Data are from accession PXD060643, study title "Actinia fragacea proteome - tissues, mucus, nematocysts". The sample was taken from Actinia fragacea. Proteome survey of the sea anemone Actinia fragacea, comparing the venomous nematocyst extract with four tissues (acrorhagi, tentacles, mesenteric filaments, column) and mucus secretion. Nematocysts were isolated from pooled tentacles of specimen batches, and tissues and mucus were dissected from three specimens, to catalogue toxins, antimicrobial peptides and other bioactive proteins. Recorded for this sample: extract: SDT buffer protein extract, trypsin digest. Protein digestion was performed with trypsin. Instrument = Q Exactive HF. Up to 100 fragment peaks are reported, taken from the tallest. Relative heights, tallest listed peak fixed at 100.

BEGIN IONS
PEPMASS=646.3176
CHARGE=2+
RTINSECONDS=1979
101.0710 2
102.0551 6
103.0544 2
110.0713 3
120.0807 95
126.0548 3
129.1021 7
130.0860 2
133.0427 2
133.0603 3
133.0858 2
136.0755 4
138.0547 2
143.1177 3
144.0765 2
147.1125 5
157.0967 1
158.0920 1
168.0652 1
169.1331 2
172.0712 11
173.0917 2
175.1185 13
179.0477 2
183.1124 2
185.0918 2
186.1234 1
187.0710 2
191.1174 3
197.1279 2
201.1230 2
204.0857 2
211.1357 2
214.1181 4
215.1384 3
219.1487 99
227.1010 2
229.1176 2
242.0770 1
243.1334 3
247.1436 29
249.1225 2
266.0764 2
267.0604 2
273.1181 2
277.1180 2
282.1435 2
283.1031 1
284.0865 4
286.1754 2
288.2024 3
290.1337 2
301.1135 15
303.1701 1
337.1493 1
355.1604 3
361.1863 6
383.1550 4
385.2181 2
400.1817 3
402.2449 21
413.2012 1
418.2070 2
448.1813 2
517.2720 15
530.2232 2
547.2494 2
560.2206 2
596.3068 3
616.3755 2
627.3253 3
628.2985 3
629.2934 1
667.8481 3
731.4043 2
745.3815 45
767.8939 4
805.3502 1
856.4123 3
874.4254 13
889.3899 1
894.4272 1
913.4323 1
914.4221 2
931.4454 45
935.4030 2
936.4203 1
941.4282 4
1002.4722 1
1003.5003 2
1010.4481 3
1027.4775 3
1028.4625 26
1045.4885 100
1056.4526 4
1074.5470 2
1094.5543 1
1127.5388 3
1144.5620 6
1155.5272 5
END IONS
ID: FVNGEVEDNLR
Estimated probability: 0.99
Monoisotopic mass: 1290.6204 Da
Share of listed intensity explained: 79%
Neutral mass: 1290.621 Da
Termini: one end was not made by the enzyme
Stretches of unproven order: V6-E7
Ion assignments:
  102.0551 imm. E
  120.0807 imm. F
  144.0765 internal NG-CO
  158.0920 y1-NH3
  172.0712 internal NG
  175.1185 y1
  186.1234 internal VN-CO
  187.0710 internal GE
  201.1230 internal EV-CO
  214.1181 internal VN
  219.1487 a2
  229.1176 internal EV
  247.1436 b2
  283.1031 internal NGE-H2O
  288.2024 y2
  301.1135 internal NGE
  361.1863 b3
  385.2181 y3-NH3
  400.1817 internal VNGE
  402.2449 y3
  418.2070 b4
  517.2720 y4
  530.2232 b5-NH3
  547.2494 b5
  629.2934 b6-NH3
  745.3815 y6
  856.4123 y7-H2O
  874.4254 y7
  913.4323 y8-H2O
  914.4221 y8-NH3
  931.4454 y8
  1027.4775 y9-H2O
  1028.4625 y9-NH3
  1045.4885 y9
  1127.5388 y10-NH3
  1144.5620 y10